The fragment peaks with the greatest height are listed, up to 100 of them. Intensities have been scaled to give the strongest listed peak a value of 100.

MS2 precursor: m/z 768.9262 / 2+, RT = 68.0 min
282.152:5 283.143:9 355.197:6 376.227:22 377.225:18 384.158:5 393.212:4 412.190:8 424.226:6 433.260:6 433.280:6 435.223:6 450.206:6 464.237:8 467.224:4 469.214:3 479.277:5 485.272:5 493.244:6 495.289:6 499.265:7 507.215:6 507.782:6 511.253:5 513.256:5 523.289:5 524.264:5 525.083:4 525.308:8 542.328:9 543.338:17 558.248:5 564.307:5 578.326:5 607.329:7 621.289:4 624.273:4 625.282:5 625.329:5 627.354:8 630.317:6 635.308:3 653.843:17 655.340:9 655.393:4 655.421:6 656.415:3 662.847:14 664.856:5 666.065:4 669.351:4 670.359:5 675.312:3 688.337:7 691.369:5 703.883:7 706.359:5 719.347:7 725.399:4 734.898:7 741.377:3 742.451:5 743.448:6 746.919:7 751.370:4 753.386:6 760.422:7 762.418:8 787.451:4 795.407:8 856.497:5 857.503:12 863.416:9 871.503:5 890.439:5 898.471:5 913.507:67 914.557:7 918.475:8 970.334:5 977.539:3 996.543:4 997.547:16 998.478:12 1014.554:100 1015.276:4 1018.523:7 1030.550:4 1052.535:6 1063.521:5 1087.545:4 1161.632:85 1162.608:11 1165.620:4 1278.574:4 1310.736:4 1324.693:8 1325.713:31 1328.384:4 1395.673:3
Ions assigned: 542.328 = y5 | 655.421 = y6 +L | 742.451 = y7 +S | 856.497 = y8 +N | 913.507 = y9 +G | 1014.554 = y10 +T | 507.782 = y10++ | 1161.632 = y11 +F | 1324.693 = y12 +Y | 662.847 = y12++ | 376.227 = b3 +VIY | 523.289 = b4 +F | 795.407 = b7 +TGN | 1052.535 = b10 +SLG | 1165.620 = b11 +L | 355.197 = y3-NH3 | 525.308 = y5-NH3 | 996.543 = y10-H2O | 997.547 = y10-NH3 | 499.265 = y10-NH3++ | 653.843 = y12-H2O++ | 760.422 = prec-NH3++ | 424.226 = internal IYF
Candidate peptides:
1. VIYFTGNSLGLQPK [99%]
Mods: none; Elemental formula: C72H113N17O20; Theoretical neutral mass: 1535.8348 Da; Precursor error: +2.0 ppm; Explained intensity: 47%; Backbone bonds with an ion: 10 of 13; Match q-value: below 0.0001; Protein match: Kynureninase (kynU, A5FMM4); Protein positions: 36-49; Organism: Flavobacterium johnsoniae; Precursor neutral mass: 1535.838 Da; Residues the ladder does not order: V1-I2, Q12-K14

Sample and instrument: Organism of origin: Flavobacterium johnsoniae. Experimental condition: medium: CYE medium. The proteins underwent trypsin digestion. Run on timsTOF Pro.